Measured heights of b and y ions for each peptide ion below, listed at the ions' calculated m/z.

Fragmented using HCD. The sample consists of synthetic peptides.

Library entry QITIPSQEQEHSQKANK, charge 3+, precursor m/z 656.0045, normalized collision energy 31
147.113 23 y1
242.150 67 b2
261.156 58 y2
332.193 31 y3
343.198 28 b3
663.823 19 y11^2
675.378 30 y6
707.339 22 y12^2
755.866 999 y13^2
812.408 107 y14^2
812.437 107 y7
862.932 116 y15^2

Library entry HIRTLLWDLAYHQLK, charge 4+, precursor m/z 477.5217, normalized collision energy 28
147.113 111 y1
204.129 18 b3^2
251.150 18 b2
260.197 24 y2
263.161 87 y4^2
311.195 19 b5^2
344.692 120 y5^2
367.737 68 b6^2
380.211 72 y6^2
388.255 50 y3
436.753 164 y7^2
460.777 62 b7^2
507.277 38 b12^3
518.290 999 b8^2
525.314 211 y4
549.963 110 b13^3
552.979 40 y13^3
574.832 313 b9^2
587.306 67 y9^2
587.658 36 b14^3
590.674 45 y14^3
610.351 304 b10^2
688.378 216 y5
691.883 37 b11^2
734.467 47 b6
759.415 122 y6
760.412 69 b12^2
1035.573 45 b8
1219.695 17 b10

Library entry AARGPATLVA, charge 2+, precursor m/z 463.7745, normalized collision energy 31
189.123 159 y2
299.183 35 b3
313.174 39 b7^2
369.716 58 b8^2
453.257 28 b5
524.294 49 b6
625.342 500 b7
738.426 999 b8